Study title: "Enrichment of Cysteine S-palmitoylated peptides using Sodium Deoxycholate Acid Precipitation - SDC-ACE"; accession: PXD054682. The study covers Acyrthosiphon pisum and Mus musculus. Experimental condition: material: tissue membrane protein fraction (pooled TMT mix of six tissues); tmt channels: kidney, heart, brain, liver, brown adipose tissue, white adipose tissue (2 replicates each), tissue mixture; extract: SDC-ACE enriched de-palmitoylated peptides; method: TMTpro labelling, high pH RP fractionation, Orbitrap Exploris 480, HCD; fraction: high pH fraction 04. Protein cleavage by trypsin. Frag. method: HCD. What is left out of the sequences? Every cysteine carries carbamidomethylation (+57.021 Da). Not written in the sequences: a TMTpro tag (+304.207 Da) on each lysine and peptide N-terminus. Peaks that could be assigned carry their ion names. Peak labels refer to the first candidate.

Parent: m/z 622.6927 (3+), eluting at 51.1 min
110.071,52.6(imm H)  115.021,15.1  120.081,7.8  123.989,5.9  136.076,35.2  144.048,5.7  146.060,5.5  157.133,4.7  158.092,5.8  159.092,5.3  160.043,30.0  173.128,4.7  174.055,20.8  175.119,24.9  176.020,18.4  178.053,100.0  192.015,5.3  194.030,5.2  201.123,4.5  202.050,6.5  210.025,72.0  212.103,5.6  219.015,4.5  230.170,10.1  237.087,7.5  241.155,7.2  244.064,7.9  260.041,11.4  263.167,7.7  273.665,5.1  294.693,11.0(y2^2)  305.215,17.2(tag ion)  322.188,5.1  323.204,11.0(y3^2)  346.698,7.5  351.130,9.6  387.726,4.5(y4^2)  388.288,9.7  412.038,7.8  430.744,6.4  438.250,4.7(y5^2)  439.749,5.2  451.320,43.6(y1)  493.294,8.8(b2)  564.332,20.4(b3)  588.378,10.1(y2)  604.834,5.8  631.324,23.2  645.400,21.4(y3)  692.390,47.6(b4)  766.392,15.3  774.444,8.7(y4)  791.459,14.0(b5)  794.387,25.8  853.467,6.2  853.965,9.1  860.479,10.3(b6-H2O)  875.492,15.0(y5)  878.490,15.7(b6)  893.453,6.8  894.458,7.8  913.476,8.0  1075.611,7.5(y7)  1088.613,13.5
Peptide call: TSAQVSLTEGHK (confident)
Chemical formula: C68[13C]14H138N18[15N]4O26
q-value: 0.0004
Order taken from the database: T1-S2